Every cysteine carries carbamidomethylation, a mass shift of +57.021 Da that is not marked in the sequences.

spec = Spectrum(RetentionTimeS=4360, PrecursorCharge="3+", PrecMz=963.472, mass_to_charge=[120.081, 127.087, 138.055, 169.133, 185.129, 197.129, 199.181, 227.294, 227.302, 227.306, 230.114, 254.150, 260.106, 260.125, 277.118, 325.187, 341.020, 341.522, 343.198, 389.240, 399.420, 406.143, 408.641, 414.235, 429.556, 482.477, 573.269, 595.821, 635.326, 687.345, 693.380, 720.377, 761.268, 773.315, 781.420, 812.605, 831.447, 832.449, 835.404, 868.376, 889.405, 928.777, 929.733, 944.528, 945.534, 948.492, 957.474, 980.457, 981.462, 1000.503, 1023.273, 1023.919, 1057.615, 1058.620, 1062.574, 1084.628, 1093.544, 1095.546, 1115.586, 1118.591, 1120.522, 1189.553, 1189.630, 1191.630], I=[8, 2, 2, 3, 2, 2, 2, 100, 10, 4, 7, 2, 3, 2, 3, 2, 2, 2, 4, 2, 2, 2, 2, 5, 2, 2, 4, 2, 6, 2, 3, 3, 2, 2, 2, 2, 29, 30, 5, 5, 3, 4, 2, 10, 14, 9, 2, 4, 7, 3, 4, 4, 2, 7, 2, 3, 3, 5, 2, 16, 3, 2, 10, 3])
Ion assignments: 389.24 [y3 +LEK] | 720.38 [y6 +TET] | 835.40 [y7 +D] | 948.49 [y8 +L] | 1118.59 [y10 +GI] | 1189.63 [y11 +A] | 693.38 [y13^2 +PV] | 1000.50 [y19^2] | 230.11 [b2 +TQ] | 343.20 [b3 +L] | 414.24 [b4 +A] | 687.35 [b6 +SW] | 889.41 [b8 +SD] | 325.19 [b3-H2O] | 957.47 [parent-H2O^3]
Peptide: TQLASWSDPTEETGPVAGILDTETLEK (0.90)
Elemental formula: C125H198N30O48
Share of listed intensity explained: 19%
Bond coverage: 12 of 26
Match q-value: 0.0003
Protein: Plectin (PLEC, Q15149)
Precursor neutral mass: 2887.394 Da
Residues whose order the peaks leave open: T1-Q2, S5-W6, S7-D8, P9-G14, P15-V16, G18-I19, T22-T24, L25-K27
Looks chimeric with: LAM(+15.99)QEFMILPVGAANFR (2+, m/z 962.50): 185.13 [b2] | 635.33 [y6] | 831.45 [y8] | 944.53 [y9] | 980.46 [b8] | 1057.62 [y10] | 1093.54 [b9]

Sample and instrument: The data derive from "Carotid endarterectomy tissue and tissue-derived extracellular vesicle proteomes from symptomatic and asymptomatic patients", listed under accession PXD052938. In terms of species, the sample is from Homo sapiens. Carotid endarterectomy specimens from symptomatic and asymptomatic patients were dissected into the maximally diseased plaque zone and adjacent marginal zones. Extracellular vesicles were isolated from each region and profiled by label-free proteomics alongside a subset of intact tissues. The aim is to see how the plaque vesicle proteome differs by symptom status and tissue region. Enzyme used for proteolysis: trypsin. Fragmentation by HCD; spectra measured on Orbitrap Exploris 480.